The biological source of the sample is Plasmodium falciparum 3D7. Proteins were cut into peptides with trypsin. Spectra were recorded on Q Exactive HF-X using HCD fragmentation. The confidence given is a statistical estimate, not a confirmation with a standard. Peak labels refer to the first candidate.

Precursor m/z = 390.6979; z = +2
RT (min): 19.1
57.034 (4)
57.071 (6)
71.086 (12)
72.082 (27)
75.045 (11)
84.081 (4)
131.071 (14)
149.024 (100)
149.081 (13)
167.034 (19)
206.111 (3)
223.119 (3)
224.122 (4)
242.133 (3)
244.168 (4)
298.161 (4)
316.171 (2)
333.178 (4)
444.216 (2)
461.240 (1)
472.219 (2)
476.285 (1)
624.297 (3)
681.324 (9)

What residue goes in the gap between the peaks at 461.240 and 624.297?
They sit 163.057 apart, and that matches tyrosine (Y) (residue mass 163.063).

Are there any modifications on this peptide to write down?
No, none to report.

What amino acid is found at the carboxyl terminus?
It is lysine (K).

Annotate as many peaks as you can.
{"72.082": "immonium V", "681.324": "y6", "333.178": "y3", "84.081": "immonium K-NH3", "624.297": "y5", "444.216": "y4-NH3", "461.240": "y4"}

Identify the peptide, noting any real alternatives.
VGYQADK (high, 99%)

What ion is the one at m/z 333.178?
What appears at m/z 333.178 is y3, namely the last 3 residues (ADK), charge 1+.